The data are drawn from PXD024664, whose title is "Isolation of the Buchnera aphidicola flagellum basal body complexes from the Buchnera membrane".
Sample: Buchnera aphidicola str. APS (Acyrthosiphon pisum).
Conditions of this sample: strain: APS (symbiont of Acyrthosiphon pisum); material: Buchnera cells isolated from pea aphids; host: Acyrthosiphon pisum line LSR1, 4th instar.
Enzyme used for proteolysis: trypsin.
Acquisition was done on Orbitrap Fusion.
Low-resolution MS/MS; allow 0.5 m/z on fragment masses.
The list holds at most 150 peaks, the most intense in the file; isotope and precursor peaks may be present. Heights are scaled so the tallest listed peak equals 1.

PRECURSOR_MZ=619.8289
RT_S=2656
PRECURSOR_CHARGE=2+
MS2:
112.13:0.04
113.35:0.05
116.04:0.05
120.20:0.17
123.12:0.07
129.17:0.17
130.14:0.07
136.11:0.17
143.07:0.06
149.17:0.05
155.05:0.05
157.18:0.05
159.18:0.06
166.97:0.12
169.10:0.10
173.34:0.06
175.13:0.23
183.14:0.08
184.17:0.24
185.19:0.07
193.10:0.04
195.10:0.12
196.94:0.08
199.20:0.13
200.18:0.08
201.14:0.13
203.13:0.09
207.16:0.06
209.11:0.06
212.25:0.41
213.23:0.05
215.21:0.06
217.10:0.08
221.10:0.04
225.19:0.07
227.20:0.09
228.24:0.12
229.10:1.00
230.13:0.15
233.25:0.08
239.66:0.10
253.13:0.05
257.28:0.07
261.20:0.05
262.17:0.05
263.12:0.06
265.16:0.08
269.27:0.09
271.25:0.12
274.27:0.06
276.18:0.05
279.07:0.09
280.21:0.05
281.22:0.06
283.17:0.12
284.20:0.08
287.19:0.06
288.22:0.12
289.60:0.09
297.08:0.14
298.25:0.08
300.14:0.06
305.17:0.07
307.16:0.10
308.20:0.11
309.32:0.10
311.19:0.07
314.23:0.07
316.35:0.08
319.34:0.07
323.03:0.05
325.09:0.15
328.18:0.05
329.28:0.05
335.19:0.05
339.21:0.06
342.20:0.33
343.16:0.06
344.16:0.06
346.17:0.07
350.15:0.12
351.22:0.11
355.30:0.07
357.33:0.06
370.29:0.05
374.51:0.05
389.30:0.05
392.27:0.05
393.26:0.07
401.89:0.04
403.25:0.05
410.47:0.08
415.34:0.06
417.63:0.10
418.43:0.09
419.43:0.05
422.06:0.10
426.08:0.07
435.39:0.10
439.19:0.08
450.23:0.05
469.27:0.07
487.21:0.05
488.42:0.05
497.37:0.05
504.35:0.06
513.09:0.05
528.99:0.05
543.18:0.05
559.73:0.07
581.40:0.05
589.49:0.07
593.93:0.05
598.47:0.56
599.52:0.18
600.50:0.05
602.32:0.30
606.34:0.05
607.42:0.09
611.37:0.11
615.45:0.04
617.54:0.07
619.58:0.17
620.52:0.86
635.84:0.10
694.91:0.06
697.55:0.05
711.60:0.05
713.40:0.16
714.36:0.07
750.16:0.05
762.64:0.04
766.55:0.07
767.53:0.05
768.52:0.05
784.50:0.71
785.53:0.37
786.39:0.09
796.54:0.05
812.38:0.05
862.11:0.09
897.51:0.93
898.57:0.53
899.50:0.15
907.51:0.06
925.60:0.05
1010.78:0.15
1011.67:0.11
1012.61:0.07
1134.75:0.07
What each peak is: 175.13 y1, 288.22 y2, 435.39 y3, 598.47 y4, 713.40 y5, 784.50 y6, 897.51 y7, 229.10 b2, 342.20 b3, 157.18 y1-H2O, 271.25 y2-NH3, 325.09 b3-NH3, 201.14 a2, 314.23 a3, 120.20 immonium F, 136.11 immonium Y, 599.52 y4 M+1, 714.36 y5 M+1, 785.53 y6 M+1, 898.57 y7 M+1
Possible peptides:
1. NNIIADYFIR - 99%
PTMs: none | Monoisotopic mass: 1237.6455 Da | Error: -1.8 ppm | Matched intensity: 36% | Bond coverage: 8 of 9 | From protein: Glycine--tRNA ligase beta subunit (glyS, P57235) | Position in protein: 213-222